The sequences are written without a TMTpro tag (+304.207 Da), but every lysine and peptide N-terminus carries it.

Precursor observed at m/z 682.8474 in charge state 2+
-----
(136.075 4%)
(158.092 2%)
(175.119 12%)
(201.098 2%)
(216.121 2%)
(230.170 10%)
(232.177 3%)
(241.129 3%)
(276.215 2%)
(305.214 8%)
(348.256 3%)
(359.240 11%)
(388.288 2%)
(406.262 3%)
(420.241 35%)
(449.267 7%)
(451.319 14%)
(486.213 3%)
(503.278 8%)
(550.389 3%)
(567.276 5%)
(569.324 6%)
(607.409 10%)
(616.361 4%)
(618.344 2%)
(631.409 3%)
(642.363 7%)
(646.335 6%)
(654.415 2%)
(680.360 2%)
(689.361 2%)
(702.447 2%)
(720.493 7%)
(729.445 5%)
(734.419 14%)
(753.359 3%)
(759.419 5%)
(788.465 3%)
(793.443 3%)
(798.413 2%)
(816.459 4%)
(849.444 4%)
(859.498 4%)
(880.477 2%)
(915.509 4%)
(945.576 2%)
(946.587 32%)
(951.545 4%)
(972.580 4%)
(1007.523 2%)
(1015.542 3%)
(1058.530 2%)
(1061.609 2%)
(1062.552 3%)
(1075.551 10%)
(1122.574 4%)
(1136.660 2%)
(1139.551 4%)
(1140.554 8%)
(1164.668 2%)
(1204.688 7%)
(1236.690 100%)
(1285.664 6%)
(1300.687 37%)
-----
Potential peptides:
  M[Oxidation]DILSYM[Oxidation]R (90%)
PTMs: oxidation on M1 and oxidation on M7
Chemical formula: C52[13C]7H98N12[15N]2O18S2
Calculated monoisotopic mass: 1363.6800 Da
Precursor mass error: +0.1 ppm
Explained intensity: 16%
Bonds covered: 5 of 7
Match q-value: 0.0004
From protein: Glutathione peroxidase 3 (Gpx3, P46412)
Position in protein: 209-216
Species: Mus musculus
Residues the ladder does not order: M1-D2, Y6-M7
Peak identities: Y immonium at 136.075; y_1-NH3 at 158.092; y_1 at 175.119; cleaved tag at 305.214; b_2-CH4SO at 503.278; b_2 at 567.276; b_3-CH4SO at 616.361; b_3 at 680.360; b_4-CH4SO at 729.445; y_6-CH4SO at 734.419; b_4 at 793.443; y_6 at 798.413; y_7-CH4SO at 849.444; b_5 at 880.477

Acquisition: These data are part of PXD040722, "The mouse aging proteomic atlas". Sampled organism(s): Mus musculus. Sample conditions: strain: C57BL/6J; genotype: wild type; mixed in run: ages 6, 15, 24 and 30 months. Digest: trypsin. Tandem mass spectra were obtained on Orbitrap Fusion Lumos.